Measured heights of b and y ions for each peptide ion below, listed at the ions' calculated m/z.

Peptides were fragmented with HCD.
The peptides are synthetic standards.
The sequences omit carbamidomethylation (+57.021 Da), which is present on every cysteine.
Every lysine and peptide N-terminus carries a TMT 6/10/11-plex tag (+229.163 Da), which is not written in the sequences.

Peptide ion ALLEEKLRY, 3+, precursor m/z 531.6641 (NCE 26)
[
182.081;12 y1
404.766;67 y4(2+)
414.291;16 b2
469.287;100 y5(2+)
527.375;32 b3
571.863;100 b6(2+)
590.350;20 y7(2+)
628.405;59 b7(2+)
646.892;50 y8(2+)
656.418;72 b4
785.461;41 b5
]

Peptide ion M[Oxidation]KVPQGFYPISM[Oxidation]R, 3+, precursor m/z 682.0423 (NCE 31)
[
175.119;30 y1
310.165;6 y5(2+)
367.735;19 b2(2+)
377.206;5 b1
391.697;2 y6(2+)
409.186;3 y3
417.270;100 b3(2+)
465.796;2 b4(2+)
529.825;30 b5(2+)
558.336;15 b6(2+)
606.298;11 y10(2+)
619.323;27 y5
631.870;36 b7(2+)
713.402;65 b8(2+)
734.464;3 b2
761.928;4 b9(2+)
782.387;11 y6
818.470;21 b10(2+)
861.986;9 b11(2+)
929.455;6 y7
935.504;6 b12(2+)
986.476;19 y8
1114.535;5 y9
1211.588;33 y10
1310.656;4 y11
1425.797;3 b8
]

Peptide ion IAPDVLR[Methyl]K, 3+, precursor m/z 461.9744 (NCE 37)
[
273.700;1 y2(2+)
330.242;1 y3(2+)
343.254;26 b1
376.276;40 y1
379.776;100 y4(2+)
414.291;34 b2
437.290;3 y5(2+)
485.816;16 y6(2+)
504.824;2 b7(2+)
521.335;26 y7(2+)
626.371;80 b4
725.440;17 b5
838.524;5 b6
873.572;1 y5
970.625;4 y6
1041.662;2 y7
]

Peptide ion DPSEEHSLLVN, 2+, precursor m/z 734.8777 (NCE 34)
[
133.061;2 y1
232.129;4 y2
345.197;15 b1
462.717;35 b6(2+)
506.233;100 b7(2+)
529.282;2 b3
562.783;47 y10(2+)
619.317;39 b9(2+)
658.325;9 b4
668.851;6 b10(2+)
682.388;1 y6
787.367;24 b5
924.426;5 b6
1011.458;2 b7
1124.542;1 b8
]

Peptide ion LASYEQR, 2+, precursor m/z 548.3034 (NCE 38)
[
175.119;47 y1
303.178;100 y2
343.254;29 b1
414.291;22 b2
501.323;57 b3
595.283;6 y4
664.387;45 b4
682.315;13 y5
753.353;35 y6
793.429;60 b5
921.488;14 b6
]

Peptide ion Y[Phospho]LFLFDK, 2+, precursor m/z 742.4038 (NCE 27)
[
376.276;100 y1
473.200;17 b1
491.303;15 y2
586.284;10 b2
638.371;13 y3
733.352;10 b3
751.455;7 y4
846.436;8 b4
898.524;6 y5
993.505;3 b5
1108.532;10 b6
]

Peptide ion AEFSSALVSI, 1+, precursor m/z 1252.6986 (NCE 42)
[
219.134;2 y2
301.207;57 b1
430.250;100 b2
577.318;39 b3
664.350;49 b4
751.382;60 b5
822.419;26 b6
935.504;5 b7
]

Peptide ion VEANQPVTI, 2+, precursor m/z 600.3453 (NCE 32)
[
132.102;4 y1
233.150;32 y2
329.239;4 b1
429.271;9 y4
458.281;12 b2
529.318;13 b3
643.361;24 b4
771.420;100 b5
868.473;4 b6
967.541;18 b7
]

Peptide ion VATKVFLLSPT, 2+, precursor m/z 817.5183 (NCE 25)
[
217.118;15 y2
304.150;6 y3
329.239;3 b1
400.276;1 b2
479.328;3 b5(2+)
552.863;6 b6(2+)
609.405;20 b7(2+)
665.947;48 b8(2+)
709.463;100 b9(2+)
757.989;1 b10(2+)
957.650;1 b5
1104.718;1 b6
1217.802;2 b7
1305.798;1 y10
1330.886;3 b8
1417.918;4 b9
]

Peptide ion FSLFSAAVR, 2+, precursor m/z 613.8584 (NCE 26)
[
175.119;100 y1
377.239;50 b1
416.262;6 y4
464.271;14 b2
503.294;8 y5
577.355;21 b3
650.362;17 y6
724.423;14 b4
763.446;14 y7
811.455;12 b5
850.478;60 y8
882.492;23 b6
953.529;67 b7
1052.598;66 b8
]

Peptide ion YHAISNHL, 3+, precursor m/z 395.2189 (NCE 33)
[
132.102;7 y1
265.650;100 b2(2+)
269.161;38 y2
301.168;37 b3(2+)
357.710;13 b4(2+)
383.204;6 y3
393.234;76 b1
396.212;3 y7(2+)
401.226;16 b5(2+)
458.248;11 b6(2+)
470.236;28 y4
526.777;2 b7(2+)
530.292;74 b2
583.320;13 y5
601.330;40 b3
654.357;8 y6
714.414;6 b4
801.446;4 b5
915.489;7 b6
]

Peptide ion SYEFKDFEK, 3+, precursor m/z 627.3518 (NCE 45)
[
317.202;77 b1
376.276;82 y1
480.266;44 b2
505.318;31 y2
557.321;7 b5(2+)
609.308;100 b3
614.834;34 b6(2+)
636.374;6 y6(2+)
652.387;85 y3
688.369;4 b7(2+)
756.377;34 b4
767.414;45 y4
1228.661;5 b6
]

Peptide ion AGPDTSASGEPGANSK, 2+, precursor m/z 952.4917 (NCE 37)
[
301.207;28 b1
358.229;19 b2
376.276;17 y1
455.282;1 b3
463.308;20 y2
570.308;72 b4
577.351;18 y3
648.388;7 y4
671.356;9 b5
705.409;5 y5
758.388;12 b6
802.462;100 y6
829.425;12 b7
916.457;9 b8
931.505;5 y7
973.479;8 b9
988.526;12 y8
1075.558;17 y9
1102.521;39 b10
1146.595;8 y10
1199.574;1 b11
1233.627;7 y11
1256.596;3 b12
1327.633;4 b13
1334.675;16 y12
1441.676;3 b14
1449.702;2 y13
1528.708;2 b15
1546.755;5 y14
1603.776;6 y15
]